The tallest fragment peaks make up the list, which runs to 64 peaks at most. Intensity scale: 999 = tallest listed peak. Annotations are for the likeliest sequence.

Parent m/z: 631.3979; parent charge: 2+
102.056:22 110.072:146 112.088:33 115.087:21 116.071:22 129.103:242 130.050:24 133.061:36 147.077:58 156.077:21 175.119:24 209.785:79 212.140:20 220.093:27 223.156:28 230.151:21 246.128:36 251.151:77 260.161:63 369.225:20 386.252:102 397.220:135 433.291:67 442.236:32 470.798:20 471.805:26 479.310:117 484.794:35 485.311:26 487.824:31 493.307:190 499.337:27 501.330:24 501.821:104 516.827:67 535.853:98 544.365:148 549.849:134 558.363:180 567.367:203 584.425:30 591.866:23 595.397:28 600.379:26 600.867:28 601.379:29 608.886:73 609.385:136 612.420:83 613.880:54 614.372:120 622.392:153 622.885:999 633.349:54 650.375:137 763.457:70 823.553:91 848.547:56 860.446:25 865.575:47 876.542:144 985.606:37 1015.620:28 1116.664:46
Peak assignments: imm H = 110.072; imm R-NH3 = 112.088; y(1)-NH3 = 130.050; y(1) = 147.077; b(2)-H2O = 212.140; HL-CO internal = 223.156; b(2) = 230.151; HL internal = 251.151; y(2) = 260.161; b(3)-NH3 = 369.225; b(3) = 386.252; y(3) = 397.220; b(7)^2 = 433.291; b(8)-NH3^2 = 493.307; b(4) = 499.337; b(8)^2 = 501.821; y(8)^2 = 516.827; b(9)-NH3^2 = 549.849; b(9)^2 = 558.363; a(5) = 584.425; b(5)-NH3 = 595.397; b(5) = 612.420; prec-H2O^2 = 622.392; prec-NH3^2 = 622.885; y(5)-NH3 = 633.349; y(5) = 650.375; y(6) = 763.457; b(7)-NH3 = 848.547; b(7) = 865.575; y(7) = 876.542; b(8)-NH3 = 985.606; y(8)-NH3 = 1015.620; y(9)-NH3 = 1116.664
Top hit: KTRIIPRHLQ (confidence 99%)
Modifications: none; Precursor error: +2.7 ppm; Matched intensity: 64%; Bond coverage: 7 of 9; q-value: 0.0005; Neutral mass: 1260.781 Da; Cleavage: one end was not made by the enzyme; Order taken from the database: K1-T2, P6-R7

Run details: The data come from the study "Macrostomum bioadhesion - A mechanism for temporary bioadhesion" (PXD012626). Species sampled: Macrostomum lignano. The sample: strain: DV1; material: tail tissue; extract: deglycosylated. Protease used: Lys-N. Peptides were fragmented with HCD and the spectra were recorded on Q Exactive.